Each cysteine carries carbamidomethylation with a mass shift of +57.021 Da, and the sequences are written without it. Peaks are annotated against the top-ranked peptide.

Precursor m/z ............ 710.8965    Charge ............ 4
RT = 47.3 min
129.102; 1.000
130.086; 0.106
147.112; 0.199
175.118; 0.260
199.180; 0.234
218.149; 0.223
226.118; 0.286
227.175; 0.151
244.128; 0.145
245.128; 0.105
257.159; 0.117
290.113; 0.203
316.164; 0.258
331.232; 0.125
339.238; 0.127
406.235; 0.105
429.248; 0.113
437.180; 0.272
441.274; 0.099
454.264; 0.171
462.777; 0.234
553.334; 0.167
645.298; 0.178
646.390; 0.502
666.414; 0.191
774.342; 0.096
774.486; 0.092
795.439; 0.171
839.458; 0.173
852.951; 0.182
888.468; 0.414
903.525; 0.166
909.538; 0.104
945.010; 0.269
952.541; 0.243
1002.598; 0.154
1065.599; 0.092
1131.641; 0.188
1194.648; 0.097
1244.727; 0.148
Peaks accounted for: y(1) at 147.11, y(2) at 218.15, y(3) at 331.23, y(6) at 646.39, y(7) at 774.49, y(8) at 903.53, y(9) at 1002.60, y(10) at 1131.64, y(11) at 1244.73, y(14)++ at 795.44, y(15)++ at 852.95, y(16)++ at 888.47, y(17)++ at 945.01, b(7) at 839.46, b(8) at 952.54, y(1)-H2O at 129.10, y(1)-NH3 at 130.09, internal II-CO at 199.18, internal II at 227.18, internal KD at 244.13, internal PF at 245.13, internal PFA at 316.16, internal KPL at 339.24, internal PFAI at 429.25, internal PLKD at 454.26, internal PLKDV at 553.33, internal PLKDVI at 666.41
Peptide call: (+43.01)-DKPLKDVIIADCGKIEVEKPFAIAK - likely / DKPLK(+43.01)DVIIADCGKIEVEKPFAIAK - unlikely
Species: Homo sapiens

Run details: The sample under study is from Homo sapiens. Experimental condition: clinical group: histologically normal; time: fetal; material: testis; extract: basic reversed-phase peptide fractionation; method: basic reversed-phase fractionation, LTQ Orbitrap Elite; fraction: 29. Proteins were cut into peptides with trypsin. Fragmentation = HCD.